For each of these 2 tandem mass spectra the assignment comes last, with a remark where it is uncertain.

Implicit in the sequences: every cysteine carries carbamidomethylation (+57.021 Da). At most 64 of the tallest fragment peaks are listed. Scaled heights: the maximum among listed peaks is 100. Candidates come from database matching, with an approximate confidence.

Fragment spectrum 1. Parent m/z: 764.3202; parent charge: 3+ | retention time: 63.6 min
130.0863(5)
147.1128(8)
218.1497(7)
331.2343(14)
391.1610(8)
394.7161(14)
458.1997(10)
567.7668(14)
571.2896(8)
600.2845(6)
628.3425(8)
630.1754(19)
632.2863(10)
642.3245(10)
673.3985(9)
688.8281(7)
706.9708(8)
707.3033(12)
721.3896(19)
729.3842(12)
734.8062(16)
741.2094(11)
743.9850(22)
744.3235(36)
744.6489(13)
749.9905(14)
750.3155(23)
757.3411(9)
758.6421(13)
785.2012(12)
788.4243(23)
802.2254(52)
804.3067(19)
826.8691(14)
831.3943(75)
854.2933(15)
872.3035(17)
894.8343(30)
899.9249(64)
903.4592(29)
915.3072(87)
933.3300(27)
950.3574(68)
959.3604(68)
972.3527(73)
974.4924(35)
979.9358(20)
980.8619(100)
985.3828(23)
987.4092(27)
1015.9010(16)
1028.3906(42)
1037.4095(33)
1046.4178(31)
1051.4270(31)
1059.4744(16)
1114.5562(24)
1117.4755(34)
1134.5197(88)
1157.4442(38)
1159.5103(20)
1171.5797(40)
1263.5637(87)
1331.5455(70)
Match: [Carbamyl]-ECCHGDLLECADDRADLAK
Posterior probability: 0.80
Other candidates: n/a
Identified fragments:
130.09 → y_1-NH3+
147.11 → y_1+
218.15 → y_2+
331.23 → y_3+
394.72 → y_7++
458.20 → internal ADDR
567.77 → y_10++
600.28 → y_16+++
630.18 → b_4+
632.29 → y_11++
673.40 → y_6+
688.83 → y_12++
706.97 → y_18+++
707.30 → y_18+++ isotope
758.64 → precursor-NH3+++
788.42 → y_7+
802.23 → b_6+
831.39 → y_15++
899.92 → y_16++
903.46 → y_8+
915.31 → b_7+
972.35 → b_16-NH3++
974.49 → y_9+
979.94 → y_17++
980.86 → b_16++
1028.39 → b_8+
1037.41 → b_17++
1134.52 → y_10+
1157.44 → b_9+
1263.56 → y_11+

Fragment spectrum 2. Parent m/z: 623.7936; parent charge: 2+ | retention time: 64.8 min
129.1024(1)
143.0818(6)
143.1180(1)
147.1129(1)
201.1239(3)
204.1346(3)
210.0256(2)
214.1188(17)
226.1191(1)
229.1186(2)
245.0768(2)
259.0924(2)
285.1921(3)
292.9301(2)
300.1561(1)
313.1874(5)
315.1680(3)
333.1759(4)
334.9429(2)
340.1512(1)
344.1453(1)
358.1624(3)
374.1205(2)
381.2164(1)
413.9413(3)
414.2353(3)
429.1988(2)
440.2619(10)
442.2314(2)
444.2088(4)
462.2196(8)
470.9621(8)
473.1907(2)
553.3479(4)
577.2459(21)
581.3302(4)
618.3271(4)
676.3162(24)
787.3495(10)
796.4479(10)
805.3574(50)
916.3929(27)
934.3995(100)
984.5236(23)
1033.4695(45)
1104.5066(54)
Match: [Carbamyl]-VAVEEVDEEGK
Posterior probability: 0.80
Other candidates: n/a
Identified fragments:
129.10 → y_1-H2O+
143.08 → b_1+
147.11 → y_1+
201.12 → internal VE-CO
204.13 → y_2+
214.12 → b_2+
229.12 → internal VE
245.08 → internal DE
259.09 → internal EE
285.19 → a_3+
300.16 → internal AVE
313.19 → b_3+
315.17 → y_3-H2O+
333.18 → y_3+
340.15 → internal VEE-H2O
344.15 → internal EVD
358.16 → internal VEE
374.12 → internal DEE
414.24 → a_4+
429.20 → internal AVEE
442.23 → b_4+
444.21 → y_4-H2O+
462.22 → y_4+
473.19 → internal EEVD
577.25 → y_5+
676.32 → y_6+
787.35 → y_7-H2O+
805.36 → y_7+
916.39 → y_8-H2O+
934.40 → y_8+
1033.47 → y_9+
1104.51 → y_10+

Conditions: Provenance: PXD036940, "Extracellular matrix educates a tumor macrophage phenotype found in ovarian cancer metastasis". The specimen is from Homo sapiens. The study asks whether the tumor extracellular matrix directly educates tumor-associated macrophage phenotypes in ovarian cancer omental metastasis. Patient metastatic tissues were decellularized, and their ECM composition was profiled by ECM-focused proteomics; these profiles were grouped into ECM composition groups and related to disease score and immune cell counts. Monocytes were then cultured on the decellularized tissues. Proteins were proteolysed with trypsin. The instrument in this experiment was Q Exactive.